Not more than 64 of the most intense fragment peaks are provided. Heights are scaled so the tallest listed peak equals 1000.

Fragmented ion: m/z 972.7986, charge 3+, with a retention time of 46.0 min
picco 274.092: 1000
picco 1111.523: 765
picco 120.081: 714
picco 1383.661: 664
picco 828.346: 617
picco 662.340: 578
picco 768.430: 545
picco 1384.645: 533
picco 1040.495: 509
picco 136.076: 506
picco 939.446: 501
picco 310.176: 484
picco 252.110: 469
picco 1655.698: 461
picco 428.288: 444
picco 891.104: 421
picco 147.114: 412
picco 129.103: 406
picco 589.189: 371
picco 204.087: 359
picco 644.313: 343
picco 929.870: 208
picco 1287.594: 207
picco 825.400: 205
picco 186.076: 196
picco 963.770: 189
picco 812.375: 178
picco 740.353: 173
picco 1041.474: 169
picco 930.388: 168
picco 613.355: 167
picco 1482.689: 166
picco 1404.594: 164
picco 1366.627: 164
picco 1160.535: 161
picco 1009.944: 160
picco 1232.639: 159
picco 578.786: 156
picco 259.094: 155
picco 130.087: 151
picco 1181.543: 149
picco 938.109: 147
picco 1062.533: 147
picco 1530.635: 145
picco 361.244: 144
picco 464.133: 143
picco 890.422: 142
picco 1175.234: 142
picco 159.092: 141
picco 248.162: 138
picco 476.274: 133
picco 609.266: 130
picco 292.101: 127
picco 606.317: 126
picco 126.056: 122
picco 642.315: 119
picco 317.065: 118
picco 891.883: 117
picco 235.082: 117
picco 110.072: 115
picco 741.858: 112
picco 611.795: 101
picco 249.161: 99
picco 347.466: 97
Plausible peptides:
1) KEEILENWNMFVGSQATNYGEDLTK - confident, 99%
Mods: none
Formula: C128H194N32O44S
Theoretical neutral mass: 2915.3647 Da
Protein match: Reticulocalbin-1 (RCN1, Q15293)
Protein positions: 302-326
Organism: Homo sapiens
Measured neutral mass: 2915.374 Da
Ions assigned: y1 at 147.114, y2 at 248.162, y3 at 361.244, y4 at 476.274, y6 at 662.340, y7 at 825.400, y8 at 939.446, y9 at 1040.495, y10 at 1111.523, y13 at 1383.661, y14 at 1482.689, y14^2+ at 741.858, b5 at 613.355, b9^2+ at 578.786, b10 at 1287.594, b10^2+ at 644.313, y1-18 at 129.103, y1-17 at 130.087, y11-17^2+ at 611.795, y13-17 at 1366.627, Imm-F at 120.081, Imm-Y at 136.076, Imm-W at 159.092

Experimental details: Organism of origin: Homo sapiens. How were the ions fragmented? By HCD.